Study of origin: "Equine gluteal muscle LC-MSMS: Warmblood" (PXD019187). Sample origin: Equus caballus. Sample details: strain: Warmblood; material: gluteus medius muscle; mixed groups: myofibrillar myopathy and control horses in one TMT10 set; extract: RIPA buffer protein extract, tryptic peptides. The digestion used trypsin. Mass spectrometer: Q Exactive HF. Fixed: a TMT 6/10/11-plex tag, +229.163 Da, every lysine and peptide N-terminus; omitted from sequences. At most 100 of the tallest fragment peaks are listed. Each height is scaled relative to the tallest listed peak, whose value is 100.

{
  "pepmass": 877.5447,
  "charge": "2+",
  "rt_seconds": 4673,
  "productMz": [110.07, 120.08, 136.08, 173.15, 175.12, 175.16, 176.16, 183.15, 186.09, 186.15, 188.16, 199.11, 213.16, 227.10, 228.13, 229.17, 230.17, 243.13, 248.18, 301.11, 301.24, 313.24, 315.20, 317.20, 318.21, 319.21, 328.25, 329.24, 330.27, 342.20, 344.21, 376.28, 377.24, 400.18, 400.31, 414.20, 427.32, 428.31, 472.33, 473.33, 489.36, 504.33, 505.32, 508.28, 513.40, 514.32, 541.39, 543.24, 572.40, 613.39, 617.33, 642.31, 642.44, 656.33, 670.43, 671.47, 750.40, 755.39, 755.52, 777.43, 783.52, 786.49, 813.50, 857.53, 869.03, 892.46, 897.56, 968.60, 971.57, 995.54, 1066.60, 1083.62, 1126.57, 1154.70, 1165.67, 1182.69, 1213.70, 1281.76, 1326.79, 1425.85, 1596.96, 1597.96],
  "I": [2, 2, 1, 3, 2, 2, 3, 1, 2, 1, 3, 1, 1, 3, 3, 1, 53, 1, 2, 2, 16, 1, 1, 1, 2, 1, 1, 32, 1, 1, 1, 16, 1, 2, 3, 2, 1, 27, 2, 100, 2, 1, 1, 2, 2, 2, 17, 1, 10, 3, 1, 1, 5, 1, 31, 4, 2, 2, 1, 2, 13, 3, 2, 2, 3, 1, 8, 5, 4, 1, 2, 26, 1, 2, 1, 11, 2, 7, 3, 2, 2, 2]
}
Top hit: VVLELNADVVPK
Confidence: 0.99
Lower-ranked matches: none close
Theoretical neutral mass: 1753.0755 Da; Precursor error: -0.4 ppm; Bond coverage: 11 of 11; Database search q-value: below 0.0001; Source protein: Peptidyl-prolyl cis-trans isomerase (PPIF, A0A9L0R960); Taxon: Equus caballus; Neutral mass: 1753.075 Da; Stretches of unproven order: none
Annotated peaks:
- 186.09: internal NA
- 213.16: internal VL
- 228.13: internal LN
- 230.17: tag ion
- 243.13: internal LE
- 301.11: internal NAD
- 301.24: a1
- 329.24: b1
- 342.20: internal VLE
- 376.28: y1
- 400.18: internal NADV
- 400.31: a2
- 414.20: internal LNAD
- 428.31: b2
- 473.33: y2
- 513.40: a3
- 541.39: b3
- 572.40: y3
- 642.44: a4
- 670.43: b4
- 671.47: y4
- 755.52: a5
- 783.52: b5
- 786.49: y5
- 857.53: y6
- 869.03: prec-NH3²⁺
- 897.56: b6
- 968.60: b7
- 971.57: y7
- 1066.60: b8-NH3
- 1083.62: b8
- 1154.70: a9
- 1165.67: b9-NH3
- 1182.69: b9
- 1213.70: y9
- 1281.76: b10
- 1326.79: y10
- 1425.85: y11